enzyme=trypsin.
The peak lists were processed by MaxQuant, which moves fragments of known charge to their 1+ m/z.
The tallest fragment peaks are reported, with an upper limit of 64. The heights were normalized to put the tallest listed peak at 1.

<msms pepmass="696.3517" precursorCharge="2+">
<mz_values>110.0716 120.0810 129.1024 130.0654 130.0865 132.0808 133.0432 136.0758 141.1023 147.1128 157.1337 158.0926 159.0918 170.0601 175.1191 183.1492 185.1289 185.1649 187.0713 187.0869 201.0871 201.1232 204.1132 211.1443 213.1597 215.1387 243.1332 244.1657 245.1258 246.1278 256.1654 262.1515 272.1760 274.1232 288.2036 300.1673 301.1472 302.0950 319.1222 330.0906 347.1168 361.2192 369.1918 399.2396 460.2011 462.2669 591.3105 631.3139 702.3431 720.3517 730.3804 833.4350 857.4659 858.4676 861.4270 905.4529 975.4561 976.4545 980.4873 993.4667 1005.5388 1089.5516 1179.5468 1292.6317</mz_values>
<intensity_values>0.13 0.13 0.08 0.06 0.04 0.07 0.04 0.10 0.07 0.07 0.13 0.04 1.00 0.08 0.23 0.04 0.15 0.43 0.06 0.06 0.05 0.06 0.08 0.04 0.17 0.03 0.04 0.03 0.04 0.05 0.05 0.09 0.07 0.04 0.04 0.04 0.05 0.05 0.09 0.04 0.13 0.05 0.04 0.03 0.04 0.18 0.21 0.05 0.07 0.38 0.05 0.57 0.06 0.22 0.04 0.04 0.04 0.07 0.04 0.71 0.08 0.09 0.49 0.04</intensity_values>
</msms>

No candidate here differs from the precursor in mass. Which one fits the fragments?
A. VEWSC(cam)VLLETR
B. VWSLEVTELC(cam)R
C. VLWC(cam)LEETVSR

VLWC(cam)LEETVSR (C). Matched b and y fragment ions: 2 for A, 2 for B and 12 for C.

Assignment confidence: 99%
Ion assignments: y1 = 175.1191, y2 = 262.1515, y3 = 361.2192, y4 = 462.2669, y5 = 591.3105, y6 = 720.3517, y7 = 833.4350, y8 = 993.4667, y9 = 1179.5468, y10 = 1292.6317, b2 = 213.1597, b3 = 399.2396, y1-NH3 = 158.0926, y2-NH3 = 245.1258, y6-H2O = 702.3431, y8-H2O = 975.4561, a2 = 185.1649, internal TV = 201.1232, internal LE-CO = 215.1387, internal LE = 243.1332, internal C(cam)L-CO = 246.1278, internal C(cam)L = 274.1232, internal WC(cam)-CO = 319.1222, internal WC(cam) = 347.1168, internal LWC(cam) = 460.2011, immonium C(cam) = 133.0432, immonium W = 159.0918